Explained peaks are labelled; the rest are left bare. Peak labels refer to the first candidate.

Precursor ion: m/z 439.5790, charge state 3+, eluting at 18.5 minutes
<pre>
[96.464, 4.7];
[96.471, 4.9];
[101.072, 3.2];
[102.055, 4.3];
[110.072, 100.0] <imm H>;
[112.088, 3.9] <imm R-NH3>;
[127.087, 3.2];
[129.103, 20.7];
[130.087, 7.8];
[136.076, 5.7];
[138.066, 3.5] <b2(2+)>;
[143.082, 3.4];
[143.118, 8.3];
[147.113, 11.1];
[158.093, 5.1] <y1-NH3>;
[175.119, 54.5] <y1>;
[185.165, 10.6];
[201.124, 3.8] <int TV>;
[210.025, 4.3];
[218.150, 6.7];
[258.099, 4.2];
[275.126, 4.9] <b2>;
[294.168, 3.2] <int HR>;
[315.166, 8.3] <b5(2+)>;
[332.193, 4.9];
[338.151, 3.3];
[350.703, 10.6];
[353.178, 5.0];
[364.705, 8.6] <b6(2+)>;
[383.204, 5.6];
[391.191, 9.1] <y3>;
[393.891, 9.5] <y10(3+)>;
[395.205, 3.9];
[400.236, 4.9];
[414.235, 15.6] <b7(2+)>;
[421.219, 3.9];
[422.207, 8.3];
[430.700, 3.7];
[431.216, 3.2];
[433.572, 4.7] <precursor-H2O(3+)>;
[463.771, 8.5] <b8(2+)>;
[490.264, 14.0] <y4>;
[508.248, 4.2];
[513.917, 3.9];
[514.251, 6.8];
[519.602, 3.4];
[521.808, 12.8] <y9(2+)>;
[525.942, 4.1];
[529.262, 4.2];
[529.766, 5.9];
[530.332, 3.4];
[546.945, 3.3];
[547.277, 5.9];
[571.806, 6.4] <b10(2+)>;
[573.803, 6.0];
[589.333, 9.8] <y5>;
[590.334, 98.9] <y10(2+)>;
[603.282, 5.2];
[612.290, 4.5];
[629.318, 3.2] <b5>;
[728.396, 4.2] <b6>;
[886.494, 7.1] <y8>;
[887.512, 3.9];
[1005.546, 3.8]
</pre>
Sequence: HHRPTVVVTDR
ID confidence: very high, 99%
Formula: C56H93N21O16
Theoretical neutral mass: 1315.7109 Da
Share of listed intensity explained: 64%
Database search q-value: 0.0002
Source protein: Uncharacterized protein (WBGene00109108, A0A454XI14)
Residues: 124-134

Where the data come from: The study covers Caenorhabditis briggsae and Pristionchus pacificus. Sample conditions: material: whole animals (gravid adults); genotype: wild type; treatment: IgG control (rabbit IgG); time: adult; extract: immunoprecipitation. Digested with trypsin. Which instrument and fragmentation? Q Exactive Plus and HCD.